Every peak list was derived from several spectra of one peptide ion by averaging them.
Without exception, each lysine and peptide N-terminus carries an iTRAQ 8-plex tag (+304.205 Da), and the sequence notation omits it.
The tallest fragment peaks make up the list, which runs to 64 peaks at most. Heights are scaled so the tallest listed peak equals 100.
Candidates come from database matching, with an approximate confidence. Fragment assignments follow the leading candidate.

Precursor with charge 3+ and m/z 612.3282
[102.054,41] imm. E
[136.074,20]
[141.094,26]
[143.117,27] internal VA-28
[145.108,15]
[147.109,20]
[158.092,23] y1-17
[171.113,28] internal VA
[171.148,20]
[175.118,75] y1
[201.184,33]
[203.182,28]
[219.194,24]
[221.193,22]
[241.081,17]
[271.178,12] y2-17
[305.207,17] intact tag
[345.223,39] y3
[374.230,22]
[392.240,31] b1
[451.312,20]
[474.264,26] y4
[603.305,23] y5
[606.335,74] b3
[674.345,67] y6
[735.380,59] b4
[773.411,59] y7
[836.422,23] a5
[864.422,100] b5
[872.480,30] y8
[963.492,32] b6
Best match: SVDEEVVVAEEGIR
Estimated confidence: 0.99
Modified residues: only the fixed ones; Intensity explained: 75%; Source protein: Cystathionine gamma-synthase 1, chloroplastic (CGS1, P55217); Location: 143-156; Protein's organism: Arabidopsis thaliana

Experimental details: Sample organism: Arabidopsis thaliana. The experiment used HCD for fragmentation.